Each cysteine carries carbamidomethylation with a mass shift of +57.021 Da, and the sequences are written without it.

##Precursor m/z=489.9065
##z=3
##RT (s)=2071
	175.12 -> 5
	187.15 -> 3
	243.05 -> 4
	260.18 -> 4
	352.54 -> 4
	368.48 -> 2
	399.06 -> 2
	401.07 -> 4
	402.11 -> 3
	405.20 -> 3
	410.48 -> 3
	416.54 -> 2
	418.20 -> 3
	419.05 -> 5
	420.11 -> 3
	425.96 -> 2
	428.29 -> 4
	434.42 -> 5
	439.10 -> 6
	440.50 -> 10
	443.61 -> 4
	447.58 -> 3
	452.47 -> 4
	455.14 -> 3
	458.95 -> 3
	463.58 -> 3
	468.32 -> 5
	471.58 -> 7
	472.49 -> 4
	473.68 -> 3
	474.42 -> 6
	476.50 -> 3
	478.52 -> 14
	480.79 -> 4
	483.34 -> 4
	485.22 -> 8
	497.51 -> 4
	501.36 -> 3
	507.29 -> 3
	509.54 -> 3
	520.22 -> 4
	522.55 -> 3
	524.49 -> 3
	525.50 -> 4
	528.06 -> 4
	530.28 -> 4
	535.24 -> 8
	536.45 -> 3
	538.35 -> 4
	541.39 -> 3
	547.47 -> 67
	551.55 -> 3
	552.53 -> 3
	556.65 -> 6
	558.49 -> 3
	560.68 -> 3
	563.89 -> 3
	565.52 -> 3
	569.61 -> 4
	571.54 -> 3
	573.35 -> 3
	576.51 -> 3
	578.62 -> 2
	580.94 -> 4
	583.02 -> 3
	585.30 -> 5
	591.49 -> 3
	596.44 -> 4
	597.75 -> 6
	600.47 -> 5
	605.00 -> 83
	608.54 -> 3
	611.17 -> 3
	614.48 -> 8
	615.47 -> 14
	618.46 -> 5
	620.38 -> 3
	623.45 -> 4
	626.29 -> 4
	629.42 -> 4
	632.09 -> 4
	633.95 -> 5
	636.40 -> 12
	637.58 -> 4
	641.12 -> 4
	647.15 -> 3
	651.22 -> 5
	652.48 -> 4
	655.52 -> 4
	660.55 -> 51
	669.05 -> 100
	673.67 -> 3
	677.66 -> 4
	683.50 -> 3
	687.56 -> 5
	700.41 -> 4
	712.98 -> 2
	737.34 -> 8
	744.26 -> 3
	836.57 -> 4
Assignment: MQDTRVTTTQMR (99%)
PTMs: none
Monoisotopic mass: 1466.6970 Da
Error: +0.5 ppm
Bond coverage: 7 of 11
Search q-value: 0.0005
From protein: Titin (TTN, A0ABM5EUM0)
Position in protein: 369-380
Organism: Pogona vitticeps
Neutral mass: 1466.698 Da
Order taken from the database: T4-V6, T9-M11
Peak annotations: 669.05 = y(11)++, 605.00 = y(10)++, 547.47 = y(9)++, 636.40 = y(5), 440.50 = y(11)-H2O+++, 535.24 = y(4), 737.34 = y(6), 175.12 = y(1), 260.18 = b(2), 637.58 = y(5) isotope

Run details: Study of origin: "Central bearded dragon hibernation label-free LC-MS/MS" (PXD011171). In terms of species, the sample is from Pogona vitticeps. The enzyme used for digestion was trypsin. These spectra were measured on Orbitrap Fusion Lumos. Fragment m/z values are accurate only to about 0.5.